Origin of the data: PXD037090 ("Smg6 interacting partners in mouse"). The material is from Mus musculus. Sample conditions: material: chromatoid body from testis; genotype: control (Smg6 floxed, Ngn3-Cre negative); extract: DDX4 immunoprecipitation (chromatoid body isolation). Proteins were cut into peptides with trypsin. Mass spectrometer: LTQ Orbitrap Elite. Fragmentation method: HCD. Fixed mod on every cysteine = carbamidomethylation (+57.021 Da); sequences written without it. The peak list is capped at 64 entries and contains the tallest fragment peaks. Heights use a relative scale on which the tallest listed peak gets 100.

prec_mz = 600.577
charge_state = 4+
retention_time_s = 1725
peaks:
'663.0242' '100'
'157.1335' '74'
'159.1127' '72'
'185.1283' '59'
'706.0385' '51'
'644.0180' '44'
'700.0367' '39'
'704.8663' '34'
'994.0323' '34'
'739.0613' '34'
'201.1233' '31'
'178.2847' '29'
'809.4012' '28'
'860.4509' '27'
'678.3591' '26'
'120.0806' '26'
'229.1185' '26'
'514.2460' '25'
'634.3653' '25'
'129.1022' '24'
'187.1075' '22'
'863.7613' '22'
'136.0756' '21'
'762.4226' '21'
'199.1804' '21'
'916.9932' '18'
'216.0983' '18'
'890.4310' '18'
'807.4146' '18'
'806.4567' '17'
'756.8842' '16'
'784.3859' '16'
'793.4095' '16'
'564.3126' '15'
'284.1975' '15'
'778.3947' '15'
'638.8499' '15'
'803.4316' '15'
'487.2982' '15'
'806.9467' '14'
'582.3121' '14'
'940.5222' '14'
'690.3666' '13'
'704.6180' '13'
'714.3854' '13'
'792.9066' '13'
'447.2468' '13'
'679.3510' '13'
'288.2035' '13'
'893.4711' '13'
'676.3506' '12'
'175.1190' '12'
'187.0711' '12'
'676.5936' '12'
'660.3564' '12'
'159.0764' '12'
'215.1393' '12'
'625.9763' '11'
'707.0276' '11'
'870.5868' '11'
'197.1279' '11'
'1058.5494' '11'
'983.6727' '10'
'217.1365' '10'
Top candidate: ALVEGPLNNLRESLMQFSKPR
Posterior probability: 0.99
PTMs: none; Elemental formula: C105H175N31O31S; Calculated monoisotopic mass: 2398.2791 Da; Share of listed intensity explained: 46%; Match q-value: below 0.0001; Measured neutral mass: 2398.279 Da
Peaks accounted for: imm F (120.0806), a2 (157.1335), EG-CO internal (159.0764), y1 (175.1190), b2 (185.1283), EG internal (187.0711), SL internal (201.1233), VE internal (229.1185), b3 (284.1975), y4 (487.2982), y5 (634.3653), y16³⁺ (644.0180), y17³⁺ (663.0242), y18³⁺ (706.0385), y19³⁺ (739.0613), y6 (762.4226), y13²⁺ (803.4316), y14²⁺ (860.4509), y7 (893.4711), y15²⁺ (916.9932), y17²⁺ (994.0323), y18²⁺ (1058.5494)